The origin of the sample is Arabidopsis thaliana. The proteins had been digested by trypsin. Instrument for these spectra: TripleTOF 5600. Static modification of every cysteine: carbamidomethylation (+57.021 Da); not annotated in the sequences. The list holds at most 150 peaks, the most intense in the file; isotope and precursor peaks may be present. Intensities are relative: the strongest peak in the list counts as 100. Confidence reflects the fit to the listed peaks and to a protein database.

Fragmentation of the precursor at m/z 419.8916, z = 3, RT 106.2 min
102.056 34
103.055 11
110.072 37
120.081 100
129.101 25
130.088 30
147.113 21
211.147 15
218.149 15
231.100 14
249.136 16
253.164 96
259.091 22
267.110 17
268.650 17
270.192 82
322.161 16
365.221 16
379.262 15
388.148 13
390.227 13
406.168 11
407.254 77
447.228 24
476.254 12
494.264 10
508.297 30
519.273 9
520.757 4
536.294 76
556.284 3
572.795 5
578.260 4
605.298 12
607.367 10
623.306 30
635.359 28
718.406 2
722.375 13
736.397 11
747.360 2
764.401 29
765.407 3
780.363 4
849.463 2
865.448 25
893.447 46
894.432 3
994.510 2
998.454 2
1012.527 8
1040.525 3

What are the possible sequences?
LRHEVEEFAK
Est. probability: 0.99

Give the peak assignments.
120.081 (imm(F)), 253.164 (b2-NH3), 270.192 (b2), 407.254 (b3), 536.294 (b4), 893.447 (b7), 110.072 (imm(H)), 102.056 (imm(E)), 130.088 (y1-NH3), 508.297 (a4), 623.306 (y5), 764.401 (b6), 635.359 (b5), 865.448 (a7), 129.101 (y1-H2O), 447.228 (b7++), 259.091 (internal EE), 147.113 (y1), 267.110 (internal HE), 268.650 (b4++), 365.221 (y3), 379.262 (a3), 218.149 (y2), 390.227 (b3-NH3), 722.375 (y6), 605.298 (y5-H2O), 476.254 (y4-H2O), 494.264 (y4), 607.367 (a5), 519.273 (b4-NH3), 1012.527 (a8), 572.795 (y9++), 520.757 (b8++), 1040.525 (b8), 556.284 (b9++), 765.407 (b6 13C)

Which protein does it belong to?
Serine hydroxymethyltransferase 1, mitochondrial (SHM1, Q9SZJ5), residues 492 to 501; the same sequence is also encoded elsewhere (other genes: 2).

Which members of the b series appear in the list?
b2, b3, b4, b5, b6, b7, b8 and b9.

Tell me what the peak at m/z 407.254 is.
The peak at m/z 407.254 is the ion b3, which here means the first 3 residues (LRH), charge 1+.

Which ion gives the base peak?
The ion at m/z 120.081 is imm(F), corresponding to the immonium ion of phenylalanine.